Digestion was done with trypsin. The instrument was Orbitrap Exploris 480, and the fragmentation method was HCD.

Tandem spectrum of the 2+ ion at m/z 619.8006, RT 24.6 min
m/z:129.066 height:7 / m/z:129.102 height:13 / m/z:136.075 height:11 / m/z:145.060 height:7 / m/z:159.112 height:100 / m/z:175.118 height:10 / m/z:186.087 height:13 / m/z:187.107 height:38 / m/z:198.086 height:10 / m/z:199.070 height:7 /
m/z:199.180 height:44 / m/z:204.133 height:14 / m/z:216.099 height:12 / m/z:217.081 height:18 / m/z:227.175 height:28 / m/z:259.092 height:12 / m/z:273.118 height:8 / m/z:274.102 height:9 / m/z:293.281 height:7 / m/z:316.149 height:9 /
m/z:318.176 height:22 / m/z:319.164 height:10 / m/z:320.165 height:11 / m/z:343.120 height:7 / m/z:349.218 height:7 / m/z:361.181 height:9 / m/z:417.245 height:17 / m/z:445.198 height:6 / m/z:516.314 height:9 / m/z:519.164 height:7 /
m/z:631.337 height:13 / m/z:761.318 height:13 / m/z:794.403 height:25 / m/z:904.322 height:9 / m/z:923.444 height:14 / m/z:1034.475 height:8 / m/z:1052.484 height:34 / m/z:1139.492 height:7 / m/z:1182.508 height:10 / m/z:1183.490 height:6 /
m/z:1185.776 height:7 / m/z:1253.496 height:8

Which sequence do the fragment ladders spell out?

Taking the precursor at m/z 619.8006 with its charge of 2+, we get a neutral mass of 1237.587 Da.

y ions, from the C-terminus, starting at water plus a proton (19.018):
y2 204.133: +185.115 = possibly G + K
y3 318.176: +114.043 = N
y4 417.245: +99.069 = V
y5 516.314: +99.069 = V
y6 631.337: +115.023 = D
y7 794.403: +163.066 = Y
y8 923.444: +129.041 = E
y9 1052.484: +129.040 = E
Remaining mass between the last y ion and MH+: 186.11 = possibly S + V

b series, read from the N-terminus, starting from a proton (1.007):
b2 187.107: +186.100 = possibly S + V
b3 316.149: +129.042 = E
b4 445.198: +129.049 = E

Partial sequence: {186.100}EEYDVVN{185.115}.

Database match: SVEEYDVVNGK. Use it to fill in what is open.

SV weighs 186.100, for the gap of 186.100.
GK weighs 185.116, for the gap of 185.115.
The peptide's calculated mass is 1237.583 Da.

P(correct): 0.99
Assignments:
- a2, 159.112
- b2, 187.107
- y9, 1052.484
- y7, 794.403
- y3, 318.176
- y4, 417.245
- y8, 923.444
- y2, 204.133
- y1-H2O, 129.102
- y6, 631.337
- internal EE, 259.092
- imm. Y, 136.075
- y5, 516.314
- b3, 316.149
- y9-H2O, 1034.475
- b4, 445.198